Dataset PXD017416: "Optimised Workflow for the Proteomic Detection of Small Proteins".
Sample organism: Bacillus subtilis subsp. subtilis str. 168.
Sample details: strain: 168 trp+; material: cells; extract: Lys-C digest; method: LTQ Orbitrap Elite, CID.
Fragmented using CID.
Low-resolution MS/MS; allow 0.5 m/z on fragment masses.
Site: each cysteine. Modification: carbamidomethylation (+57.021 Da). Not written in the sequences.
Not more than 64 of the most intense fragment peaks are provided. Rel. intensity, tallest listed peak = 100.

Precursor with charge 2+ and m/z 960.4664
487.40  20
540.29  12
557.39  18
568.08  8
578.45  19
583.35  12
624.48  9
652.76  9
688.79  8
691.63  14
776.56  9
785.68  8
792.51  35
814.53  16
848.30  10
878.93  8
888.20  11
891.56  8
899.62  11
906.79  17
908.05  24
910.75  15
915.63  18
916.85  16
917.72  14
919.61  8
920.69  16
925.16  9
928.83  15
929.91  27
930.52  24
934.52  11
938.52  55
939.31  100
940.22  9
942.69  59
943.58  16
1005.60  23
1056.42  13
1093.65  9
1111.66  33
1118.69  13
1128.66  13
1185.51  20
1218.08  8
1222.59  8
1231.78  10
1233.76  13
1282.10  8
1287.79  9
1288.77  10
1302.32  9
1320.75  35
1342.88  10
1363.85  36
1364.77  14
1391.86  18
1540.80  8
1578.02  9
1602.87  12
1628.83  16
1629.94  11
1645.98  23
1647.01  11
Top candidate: QVDDAASDLNVTLTDSQK, probability 0.99
Formula: C78H130N22O34 | Precursor mass error: +3.3 ppm | Explained intensity: 31% | Bond coverage: 11 of 17 | From protein: Uncharacterized protein YpuA (ypuA, P31847) | Taxon: Bacillus subtilis
Assignments: y7 (792.51) | y12 (1320.75) | b11-NH3 (1111.66) | b16 (1645.98) | y9 (1005.60) | y5 (578.45) | y13 (1391.86) | b9 (915.63) | b16-NH3 (1628.83) | y6 (691.63) | y11 (1233.76) | y10 (1118.69) | b11 (1128.66) | b6-NH3 (583.35) | b16 M+1 (1647.01) | b16-NH3 M+1 (1629.94) | b13 (1342.88) | y15 (1578.02) | b15-H2O (1540.80) | y8 (891.56)